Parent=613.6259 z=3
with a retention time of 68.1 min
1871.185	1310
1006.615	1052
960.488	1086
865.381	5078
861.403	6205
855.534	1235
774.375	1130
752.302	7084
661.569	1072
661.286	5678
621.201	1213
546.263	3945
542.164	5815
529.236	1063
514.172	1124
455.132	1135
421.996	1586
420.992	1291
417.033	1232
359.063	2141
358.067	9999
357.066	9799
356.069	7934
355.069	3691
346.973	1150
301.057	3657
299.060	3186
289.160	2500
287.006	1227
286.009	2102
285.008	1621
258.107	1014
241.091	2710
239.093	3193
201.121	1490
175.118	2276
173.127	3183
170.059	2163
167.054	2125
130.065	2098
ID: C(pyrocam)SSHSPLLISIDQEGGR, 70%; or something else, 30%
Assignments:
| m/z | ion |
|---|---|
| 175.118 | y1 |
| 289.160 | y3 |
| 546.263 | y5 |
| 661.286 | y6 |
| 774.375 | y7 |
| 861.403 | y8 |
| 455.132 | b4 |
| 542.164 | b5 |
| 752.302 | b7 |
| 865.381 | b8 |
| 529.236 | y5-NH3 |
| 621.201 | b6-H2O |
| 514.172 | a5 |

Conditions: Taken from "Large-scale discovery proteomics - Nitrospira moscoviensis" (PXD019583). Organism(s): Nitrospira moscoviensis. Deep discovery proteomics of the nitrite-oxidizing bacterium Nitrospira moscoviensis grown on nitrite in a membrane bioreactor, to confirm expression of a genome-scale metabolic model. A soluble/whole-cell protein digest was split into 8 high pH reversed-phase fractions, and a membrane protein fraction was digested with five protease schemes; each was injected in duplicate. Sample details: run type: fraction series; strain: M-1; genome: NZ_CP011801.1; material: cells; medium: NOB mineral salts medium with nitrite; setting: membrane bioreactor, steady state; extract: soluble protein fraction, high pH reversed-phase fractionated; fraction: high pH fraction 5. The sample was digested using trypsin. Acquired on Q Exactive.